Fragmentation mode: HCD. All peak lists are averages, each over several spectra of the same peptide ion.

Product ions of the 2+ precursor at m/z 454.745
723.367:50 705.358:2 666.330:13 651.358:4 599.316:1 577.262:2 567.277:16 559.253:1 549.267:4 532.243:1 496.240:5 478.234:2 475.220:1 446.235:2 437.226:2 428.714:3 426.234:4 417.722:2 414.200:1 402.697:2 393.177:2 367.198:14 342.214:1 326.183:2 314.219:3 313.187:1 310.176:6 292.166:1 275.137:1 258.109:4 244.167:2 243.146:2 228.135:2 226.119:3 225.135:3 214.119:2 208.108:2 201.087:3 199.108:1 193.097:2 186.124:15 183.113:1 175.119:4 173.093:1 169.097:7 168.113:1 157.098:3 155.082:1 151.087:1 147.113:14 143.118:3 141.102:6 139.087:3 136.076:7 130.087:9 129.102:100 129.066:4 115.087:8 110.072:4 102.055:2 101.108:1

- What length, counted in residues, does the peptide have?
  Residues: 9.

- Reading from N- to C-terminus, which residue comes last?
  Lysine, i.e. K.

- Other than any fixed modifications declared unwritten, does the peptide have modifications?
  No modifications to list.

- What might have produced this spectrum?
  * GKGVAEGYK: confident

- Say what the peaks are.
  - 101.108: imm K
- 102.055: imm E
- 129.102: y1-H2O
- 130.087: y1-NH3
- 136.076: imm Y
- 147.113: y1
- 157.098: int. GV
- 168.113: b2-H2O
- 169.097: b2-NH3
- 173.093: int. AE-CO
- 186.124: b2
- 201.087: int. AE
- 225.135: b3-H2O
- 226.119: b3-NH3
- 228.135: int. GVA
- 243.146: b3
- 258.109: int. AEG
- 275.137: y5-H2O²⁺
- 292.166: y2-H2O
- 310.176: y2
- 314.219: a4
- 342.214: b4
- 367.198: y3
- 417.722: y8-NH3²⁺
- 426.234: y8²⁺
- 446.235: prec-NH3²⁺
- 478.234: y4-H2O
- 496.240: y4
- 549.267: y5-H2O
- 567.277: y5
- 599.316: b7
- 705.358: y7-H2O
- 723.367: y7

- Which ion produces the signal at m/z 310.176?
  The peak at m/z 310.176 is y2: the last 2 residues (YK), charge 1+.